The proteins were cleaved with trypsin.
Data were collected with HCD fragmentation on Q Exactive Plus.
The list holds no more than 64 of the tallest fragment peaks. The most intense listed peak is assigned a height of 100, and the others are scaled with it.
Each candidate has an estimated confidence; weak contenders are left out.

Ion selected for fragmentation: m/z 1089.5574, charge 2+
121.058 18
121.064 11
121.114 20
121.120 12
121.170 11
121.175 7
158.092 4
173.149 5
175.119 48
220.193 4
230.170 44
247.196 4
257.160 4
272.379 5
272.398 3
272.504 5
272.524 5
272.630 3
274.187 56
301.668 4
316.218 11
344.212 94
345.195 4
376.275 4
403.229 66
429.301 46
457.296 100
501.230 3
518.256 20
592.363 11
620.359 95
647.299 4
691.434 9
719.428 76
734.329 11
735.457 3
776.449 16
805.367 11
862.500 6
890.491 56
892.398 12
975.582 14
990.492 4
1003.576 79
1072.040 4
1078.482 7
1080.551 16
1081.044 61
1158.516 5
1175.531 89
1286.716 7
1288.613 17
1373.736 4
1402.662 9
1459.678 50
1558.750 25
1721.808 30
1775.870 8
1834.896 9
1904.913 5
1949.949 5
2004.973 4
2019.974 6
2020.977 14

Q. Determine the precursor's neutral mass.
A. 2177.100 Da, from (m/z − 1.00728) × 2.

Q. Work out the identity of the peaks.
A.
ion	m/z
y1+ +R	175.119
y2+ +V	274.187
y3+ +E	403.229
y4+ +D	518.256
y5+ +E	647.299
y6+ +S	734.329
y7+ +A	805.367
y8+ +S	892.398
y9+ +W	1078.482
y10+ +P	1175.531
y11+ +L	1288.613
y12+ +N	1402.662
y13+ +G	1459.678
y14+ +V	1558.750
y15+ +Y	1721.808
y16+ +I	1834.896
b1+ +[+229.1629]-N	344.212
b2+ +I	457.296
b3+ +Y	620.359
b4+ +V	719.428
b5+ +G	776.449
b6+ +N	890.491
b7+ +L	1003.576
b9+ +PW	1286.716
b10+ +S	1373.736
b14+	1775.870
b15+ +E	1904.913
y1-NH3+	158.092
y2-NH3+	257.160
y4-NH3+	501.230
a1+	316.218
a2+	429.301
a3+	592.363
a4+	691.434
a6+	862.500
a7+	975.582
prec-H2O++	1080.551
prec-NH3++	1081.044
cleaved tag	230.170

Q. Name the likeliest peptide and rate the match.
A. [+229.1629]-NIYVGNLPWSASEDEVR [99%]

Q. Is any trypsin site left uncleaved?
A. Count: 0.

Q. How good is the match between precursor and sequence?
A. Calculated m/z: 1089.5551; error: +2.1 ppm.